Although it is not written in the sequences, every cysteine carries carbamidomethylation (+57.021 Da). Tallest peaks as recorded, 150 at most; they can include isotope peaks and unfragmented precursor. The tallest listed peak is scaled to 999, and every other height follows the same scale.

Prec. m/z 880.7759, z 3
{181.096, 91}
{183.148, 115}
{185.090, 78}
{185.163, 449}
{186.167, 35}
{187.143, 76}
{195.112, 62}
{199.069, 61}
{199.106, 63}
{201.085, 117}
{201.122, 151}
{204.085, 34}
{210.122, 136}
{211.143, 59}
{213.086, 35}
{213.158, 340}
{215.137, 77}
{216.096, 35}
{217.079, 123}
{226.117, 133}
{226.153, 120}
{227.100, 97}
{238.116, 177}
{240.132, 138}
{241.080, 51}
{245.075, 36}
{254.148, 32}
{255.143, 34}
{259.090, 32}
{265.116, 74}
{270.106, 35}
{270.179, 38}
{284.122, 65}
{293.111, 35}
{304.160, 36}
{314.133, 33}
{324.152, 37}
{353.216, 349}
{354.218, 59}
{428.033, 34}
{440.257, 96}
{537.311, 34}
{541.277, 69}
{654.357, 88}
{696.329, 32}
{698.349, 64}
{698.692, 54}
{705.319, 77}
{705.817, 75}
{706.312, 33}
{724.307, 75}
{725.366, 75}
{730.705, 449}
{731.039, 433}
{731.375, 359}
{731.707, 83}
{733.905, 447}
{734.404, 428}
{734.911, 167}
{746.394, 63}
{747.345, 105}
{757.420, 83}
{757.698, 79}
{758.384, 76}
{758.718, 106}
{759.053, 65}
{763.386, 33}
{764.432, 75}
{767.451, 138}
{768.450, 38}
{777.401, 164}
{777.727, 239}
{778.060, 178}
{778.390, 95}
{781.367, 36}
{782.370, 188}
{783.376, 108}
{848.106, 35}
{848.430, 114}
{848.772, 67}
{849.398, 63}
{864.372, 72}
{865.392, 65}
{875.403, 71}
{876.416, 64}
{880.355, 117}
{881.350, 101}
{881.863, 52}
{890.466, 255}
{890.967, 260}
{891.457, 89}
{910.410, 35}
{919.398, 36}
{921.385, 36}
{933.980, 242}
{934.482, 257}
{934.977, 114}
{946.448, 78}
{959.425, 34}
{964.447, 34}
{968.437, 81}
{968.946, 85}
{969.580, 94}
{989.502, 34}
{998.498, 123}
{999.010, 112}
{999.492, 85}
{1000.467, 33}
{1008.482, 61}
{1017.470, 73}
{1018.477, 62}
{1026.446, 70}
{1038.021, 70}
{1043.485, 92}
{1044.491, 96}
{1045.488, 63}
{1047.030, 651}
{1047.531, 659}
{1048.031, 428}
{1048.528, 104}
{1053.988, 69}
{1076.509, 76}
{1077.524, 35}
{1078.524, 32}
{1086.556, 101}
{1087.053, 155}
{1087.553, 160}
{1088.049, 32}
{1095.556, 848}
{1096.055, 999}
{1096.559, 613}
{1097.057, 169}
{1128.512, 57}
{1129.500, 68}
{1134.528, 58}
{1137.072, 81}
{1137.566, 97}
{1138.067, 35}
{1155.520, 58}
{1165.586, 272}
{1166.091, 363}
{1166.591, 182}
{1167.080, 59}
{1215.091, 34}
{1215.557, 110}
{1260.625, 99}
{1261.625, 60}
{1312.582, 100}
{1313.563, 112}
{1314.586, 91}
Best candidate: LVGT[Phospho]PPESPSEPREDVLGFLPAPR
Conf.: very likely
Modifications: phosphorylation on T4
Formula: C115H183N30O39P
Bond coverage: 10 of 23
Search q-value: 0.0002
Measured neutral mass: 2639.306 Da
Order not shown by the fragments: L1-V2, P9-E11, P12-D15, V16-L20, P21-R24
Explained peaks: 183.148 (internal LP-CO), 185.090 (internal SP), 185.163 (a2), 186.167 (a2 13C), 195.112 (internal PP), 199.069 (internal ES-H2O), 199.106 (internal PE-CO), 211.143 (internal LP), 213.158 (b2), 217.079 (internal ES), 227.100 (internal PE), 245.075 (internal ED), 255.143 (y2-NH3), 270.179 (b3), 314.133 (internal PES), 324.152 (internal PPE), 353.216 (b4-H3PO4), 354.218 (b4-H3PO4 13C), 440.257 (y4), 696.329 (internal PSEPRE), 705.319 (b13-H2O++), 705.817 (b13-H2O++ 13C), 706.312 (b13-H2O++ 13C2), 733.905 (y13++), 734.404 (y13++ 13C), 734.911 (y13++ 13C2), 763.386 (b8-H3PO4), 848.106 (prec-H3PO4+++), 890.466 (y16++), 890.967 (y16++ 13C), 933.980 (y17++), 934.482 (y17++ 13C), 934.977 (y17++ 13C2), 969.580 (y9), 989.502 (y18-H2O++), 998.498 (y18++), 1038.021 (y19-H2O++), 1047.030 (y19++), 1047.531 (y19++ 13C), 1048.031 (y19++ 13C2), 1048.528 (y19++ 13C3), 1076.509 (b11-H3PO4), 1086.556 (y20-H2O++), 1087.053 (y20-H2O++ 13C), 1087.553 (y20-H2O++ 13C2), 1088.049 (y20-H2O++ 13C3), 1095.556 (y20++), 1096.055 (y20++ 13C), 1096.559 (y20++ 13C2), 1097.057 (y20++ 13C3), 1137.072 (y21-H3PO4++), 1137.566 (y21-H3PO4++ 13C), 1138.067 (y21-H3PO4++ 13C2), 1165.586 (y22-H3PO4++), 1166.091 (y22-H3PO4++ 13C), 1166.591 (y22-H3PO4++ 13C2)

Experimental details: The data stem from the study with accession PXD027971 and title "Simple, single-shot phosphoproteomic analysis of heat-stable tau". The study's record names Macaca mulatta and Rattus norvegicus. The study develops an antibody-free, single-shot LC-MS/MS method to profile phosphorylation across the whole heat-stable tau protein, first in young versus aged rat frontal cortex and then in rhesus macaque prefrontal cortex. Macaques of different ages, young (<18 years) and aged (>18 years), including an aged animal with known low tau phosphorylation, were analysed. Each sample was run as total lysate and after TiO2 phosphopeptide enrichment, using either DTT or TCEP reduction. Recorded for this sample: material: dorsolateral prefrontal cortex; time: 28.6 years of age; age group: aged; extract: heat-stable fraction, TiO2 phosphopeptide enrichment. The protein sample was treated with trypsin for digestion. Source instrument: Q Exactive.